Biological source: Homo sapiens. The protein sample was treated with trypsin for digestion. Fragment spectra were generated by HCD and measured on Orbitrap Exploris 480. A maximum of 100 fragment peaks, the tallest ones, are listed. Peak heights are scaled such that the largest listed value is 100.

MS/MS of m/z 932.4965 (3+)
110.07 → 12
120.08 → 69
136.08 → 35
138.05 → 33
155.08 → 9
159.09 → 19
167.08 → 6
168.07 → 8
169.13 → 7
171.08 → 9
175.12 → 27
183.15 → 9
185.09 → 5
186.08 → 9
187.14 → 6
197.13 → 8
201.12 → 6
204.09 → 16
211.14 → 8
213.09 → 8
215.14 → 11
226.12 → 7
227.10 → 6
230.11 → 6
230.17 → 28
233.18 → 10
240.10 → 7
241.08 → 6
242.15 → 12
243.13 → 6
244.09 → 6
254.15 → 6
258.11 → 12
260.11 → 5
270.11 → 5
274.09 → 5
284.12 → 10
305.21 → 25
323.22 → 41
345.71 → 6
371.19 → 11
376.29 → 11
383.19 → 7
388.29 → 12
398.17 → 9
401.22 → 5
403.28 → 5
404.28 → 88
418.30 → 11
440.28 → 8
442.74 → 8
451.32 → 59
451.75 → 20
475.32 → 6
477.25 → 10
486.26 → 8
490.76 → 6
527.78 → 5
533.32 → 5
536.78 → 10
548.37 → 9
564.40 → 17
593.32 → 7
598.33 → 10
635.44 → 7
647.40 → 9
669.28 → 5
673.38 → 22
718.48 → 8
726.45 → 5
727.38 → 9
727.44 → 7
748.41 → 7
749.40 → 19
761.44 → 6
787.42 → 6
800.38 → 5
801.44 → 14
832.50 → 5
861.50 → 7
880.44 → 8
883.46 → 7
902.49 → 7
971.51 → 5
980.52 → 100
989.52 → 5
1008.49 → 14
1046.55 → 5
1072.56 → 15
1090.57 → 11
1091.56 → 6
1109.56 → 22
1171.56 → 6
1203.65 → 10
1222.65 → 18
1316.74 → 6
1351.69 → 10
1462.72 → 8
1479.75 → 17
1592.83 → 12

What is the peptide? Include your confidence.
(+304.21)-VPGDQTSTIIQELEPGVEYFIR (0.99)

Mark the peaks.
120.08 → immonium F
136.08 → immonium Y
155.08 → PG internal
175.12 → y1
187.14 → TI-CO internal
197.13 → TI-H2O internal
215.14 → TI internal
227.10 → EP internal
230.11 → QT internal
240.10 → QE-H2O internal
242.15 → IQ internal
243.13 → EL internal
244.09 → DQ internal
254.15 → PGV internal
258.11 → QE internal
270.11 → PGD internal
284.12 → EPG internal
305.21 → cleaved tag
371.19 → IQE internal
376.29 → a1
383.19 → EPGV internal
398.17 → PGDQ internal
404.28 → b1
490.76 → y8^2
598.33 → y4
673.38 → b4
727.38 → y5
801.44 → b5
883.46 → y7
902.49 → b6
971.51 → b7-H2O
980.52 → y8
989.52 → b7
1072.56 → b8-H2O
1090.57 → b8
1091.56 → y9-H2O
1109.56 → y9
1203.65 → b9
1222.65 → y10
1316.74 → b10
1351.69 → y11
1462.72 → y12-NH3
1479.75 → y12
1592.83 → y13
Apparently also in the isolation window: (+304.21)-SDLEMQYETLQEELM(+15.99)ALK(+304.21) (3+), giving y1 451.32, y2 564.40, y3 635.44, b4 749.40, b5 880.44, b6 1008.49, b7 1171.56